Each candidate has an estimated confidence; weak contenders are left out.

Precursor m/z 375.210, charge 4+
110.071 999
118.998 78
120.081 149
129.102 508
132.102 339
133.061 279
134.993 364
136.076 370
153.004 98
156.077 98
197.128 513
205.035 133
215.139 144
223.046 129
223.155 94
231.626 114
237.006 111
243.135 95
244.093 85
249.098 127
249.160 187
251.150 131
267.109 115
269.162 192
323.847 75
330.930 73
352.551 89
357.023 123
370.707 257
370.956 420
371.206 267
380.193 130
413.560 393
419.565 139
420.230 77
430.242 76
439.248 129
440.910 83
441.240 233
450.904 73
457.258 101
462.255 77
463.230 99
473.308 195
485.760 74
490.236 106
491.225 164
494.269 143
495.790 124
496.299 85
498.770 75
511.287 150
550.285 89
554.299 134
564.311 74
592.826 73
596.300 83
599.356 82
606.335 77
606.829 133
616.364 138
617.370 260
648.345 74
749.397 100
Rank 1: QLEHIKTHELHL (confident, 99%)
Mods: none | Explained intensity: 41% | Bond coverage: 9 of 11 | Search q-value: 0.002 | Protein match: Tyrosine-protein kinase CSK (CSK, P41240) | Order not fixed by the main ion series: E3-H4, E9-L10
Peak labels:
y1: 132.102
y2: 269.162
y4: 511.287
y5: 648.345
y6: 749.397
y7++: 439.248
y8++: 495.790
y10+++: 419.565
y11+++: 457.258
b8++: 494.269
y2-H2O: 251.150
y7-H2O++: 430.242
b4-H2O: 490.236
b4-NH3: 491.225
b8-NH3++: 485.760
b9-NH3++: 550.285
b10-H2O++: 606.335
b10-NH3++: 606.829
parent-H2O++++: 370.707
parent-NH3++++: 370.956
internal LEH: 380.193
imm H: 110.071
parent-NH3++++ 13C: 371.206

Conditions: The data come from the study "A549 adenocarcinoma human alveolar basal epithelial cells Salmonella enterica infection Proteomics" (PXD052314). The study covers Escherichia coli and Homo sapiens. Recorded for this sample: strain: A549; material: cells. Proteolytic digestion was not part of the sample preparation. The mass spectrometer used was Orbitrap Exploris 480, with HCD as the fragmentation method.